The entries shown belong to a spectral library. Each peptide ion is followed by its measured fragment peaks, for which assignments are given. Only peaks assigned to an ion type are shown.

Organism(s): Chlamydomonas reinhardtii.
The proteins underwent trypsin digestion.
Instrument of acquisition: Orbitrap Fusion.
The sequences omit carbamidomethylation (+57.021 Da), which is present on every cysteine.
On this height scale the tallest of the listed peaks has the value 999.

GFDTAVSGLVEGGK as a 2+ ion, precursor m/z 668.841
120.081 436 Imm-F
129.102 77 y1-H2O
145.097 33 TA-CO internal
147.113 70 y1
171.112 26 AV internal
173.092 98 TA internal
177.102 660 a2
189.087 86 DT-CO internal
199.071 92 DT-H2O internal
204.134 62 y2
205.097 336 b2
217.081 180 DT internal
229.119 20 VE internal
258.145 76 AVS internal
261.155 303 y3
263.102 87 FD internal
270.107 147 DTA-H2O internal
288.118 82 DTA internal
320.123 250 b3
346.139 88 FDT-H2O internal
357.212 94 VSGL internal
364.149 35 FDT internal
372.188 123 y4-H2O
390.199 375 y4
403.159 74 b4-H2O
421.171 90 b4
471.257 23 y5-H2O
474.194 118 b5-H2O
489.267 212 y5
492.209 81 b5
602.349 24 y6
659.371 333 y7
728.390 26 y8-H2O
746.402 999 y8
845.470 658 y9
916.507 325 y10
1017.552 186 y11
1114.567 27 y12-H2O
1132.582 186 y12
Certainty: 0.99

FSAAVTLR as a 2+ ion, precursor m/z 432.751
60.045 42 Imm-S
72.081 137 Imm-V
86.097 119 Imm-L/I
120.081 999 Imm-F
158.092 31 y1-NH3
175.118 136 y1
207.112 308 a2
217.096 128 b2-H2O
235.107 53 b2
288.134 117 b3-H2O
389.251 87 y3
488.317 143 y4
559.354 169 y5
630.394 309 y6
717.419 224 y7
Certainty: 0.99